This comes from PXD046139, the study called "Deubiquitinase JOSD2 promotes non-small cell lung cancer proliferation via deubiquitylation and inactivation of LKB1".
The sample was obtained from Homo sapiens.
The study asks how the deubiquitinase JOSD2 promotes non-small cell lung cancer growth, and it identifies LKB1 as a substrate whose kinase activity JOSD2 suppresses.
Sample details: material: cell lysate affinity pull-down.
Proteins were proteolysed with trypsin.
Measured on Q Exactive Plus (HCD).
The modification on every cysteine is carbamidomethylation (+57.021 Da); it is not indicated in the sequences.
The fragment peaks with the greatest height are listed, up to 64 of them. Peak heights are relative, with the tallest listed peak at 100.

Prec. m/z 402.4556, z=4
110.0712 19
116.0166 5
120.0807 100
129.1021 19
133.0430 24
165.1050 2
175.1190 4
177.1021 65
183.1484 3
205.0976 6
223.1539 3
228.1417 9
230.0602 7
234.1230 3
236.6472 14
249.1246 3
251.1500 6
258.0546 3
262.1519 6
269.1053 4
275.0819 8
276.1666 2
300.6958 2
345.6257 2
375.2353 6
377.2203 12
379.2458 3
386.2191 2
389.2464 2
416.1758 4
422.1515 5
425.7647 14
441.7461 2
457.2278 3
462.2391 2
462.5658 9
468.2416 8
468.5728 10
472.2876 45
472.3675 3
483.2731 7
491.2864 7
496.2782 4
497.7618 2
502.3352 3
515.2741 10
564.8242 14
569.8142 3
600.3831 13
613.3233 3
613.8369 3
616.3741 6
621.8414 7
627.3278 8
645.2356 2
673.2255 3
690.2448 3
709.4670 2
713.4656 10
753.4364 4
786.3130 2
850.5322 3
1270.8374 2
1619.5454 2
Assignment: GFCNFMHLKPISR
Chance of being right: 99%
Chemical formula: C72H111N21O17S2 | Monoisotopic mass: 1605.7908 Da | Mass error: +1.5 ppm | Matched intensity: 72% | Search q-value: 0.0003 | Protein match: Splicing factor U2AF 35 kDa subunit (U2AF1, Q01081) | Position in protein: 167-179 | Organism: Homo sapiens | Neutral mass: 1605.793 Da | Order not shown by the fragments: G1-F2
Fragment annotation: imm F = 120.0807, a(2) = 177.1021, y(4) = 472.2876, imm C(cam) = 133.0430, imm H = 110.0712, y(9)^2 = 564.8242, y(7)^2 = 425.7647, y(4)^2 = 236.6472, y(5) = 600.3831, y(11)^3 isotope = 468.5728, y(6) = 713.4656, CN internal = 275.0819, y(11)^3 = 468.2416, y(8)^2 = 491.2864, y(10)^2 = 621.8414, HL internal = 251.1500, b(2) = 205.0976, y(2) = 262.1519, y(3) = 375.2353, FCN internal = 422.1515, y(1) = 175.1190, FMH internal = 416.1758, MH internal = 269.1053, y(7) = 850.5322, HL-CO internal = 223.1539, y(10)-NH3^2 = 613.3233, HLK internal = 379.2458, y(5)^2 = 300.6958